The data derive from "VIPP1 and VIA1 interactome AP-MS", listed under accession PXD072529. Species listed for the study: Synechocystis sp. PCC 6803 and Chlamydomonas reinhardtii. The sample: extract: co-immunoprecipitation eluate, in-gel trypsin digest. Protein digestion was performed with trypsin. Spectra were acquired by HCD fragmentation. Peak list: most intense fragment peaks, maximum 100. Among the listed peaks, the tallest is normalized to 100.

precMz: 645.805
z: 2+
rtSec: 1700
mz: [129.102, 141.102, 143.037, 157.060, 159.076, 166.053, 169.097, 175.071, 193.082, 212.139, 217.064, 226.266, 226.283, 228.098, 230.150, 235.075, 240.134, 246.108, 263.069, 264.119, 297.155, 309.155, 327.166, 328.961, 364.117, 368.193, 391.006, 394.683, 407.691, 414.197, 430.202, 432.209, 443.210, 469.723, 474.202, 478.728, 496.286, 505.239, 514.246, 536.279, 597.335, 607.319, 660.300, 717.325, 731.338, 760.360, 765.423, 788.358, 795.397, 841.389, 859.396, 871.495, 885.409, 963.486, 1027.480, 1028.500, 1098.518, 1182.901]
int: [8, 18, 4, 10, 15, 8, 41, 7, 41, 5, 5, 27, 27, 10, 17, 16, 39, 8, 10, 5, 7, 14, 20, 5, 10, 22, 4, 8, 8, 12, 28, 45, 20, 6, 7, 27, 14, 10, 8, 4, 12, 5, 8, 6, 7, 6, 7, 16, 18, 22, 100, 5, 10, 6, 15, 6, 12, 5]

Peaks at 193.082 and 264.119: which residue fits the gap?
The gap is 71.037, which matches alanine (A), residue mass 71.037.

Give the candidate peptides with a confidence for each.
N[+0.9840]M[+15.9949]TKPGAAAPAASS [high, 99%]

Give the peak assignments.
[(193.082, "y2"), (264.119, "y3"), (432.209, "y5"), (263.069, "b2"), (364.117, "b3"), (717.325, "b7"), (788.358, "b8"), (394.683, "b8++"), (859.396, "b9"), (430.202, "b9++"), (478.728, "b10++"), (1027.480, "b11"), (514.246, "b11++"), (1098.518, "b12"), (175.071, "y2-H2O"), (246.108, "y3-H2O"), (414.197, "y5-H2O"), (474.202, "b4-H2O"), (795.397, "b9-CH4SO"), (841.389, "b9-H2O"), (469.723, "b10-H2O++"), (963.486, "b11-CH4SO"), (505.239, "b11-H2O++"), (235.075, "a2"), (760.360, "a8"), (141.102, "int. AP-CO"), (159.076, "int. AS"), (169.097, "int. AP"), (212.139, "int. TK-H2O"), (230.150, "int. TK"), (240.134, "int. AAP"), (297.155, "int. PGAA"), (327.166, "int. PAAS"), (368.193, "int. PGAAA")]

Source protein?
glutamate--tRNA ligase (CHLRE_11g467547v5, A8JF35, Chlamydomonas reinhardtii), residues 750 to 763.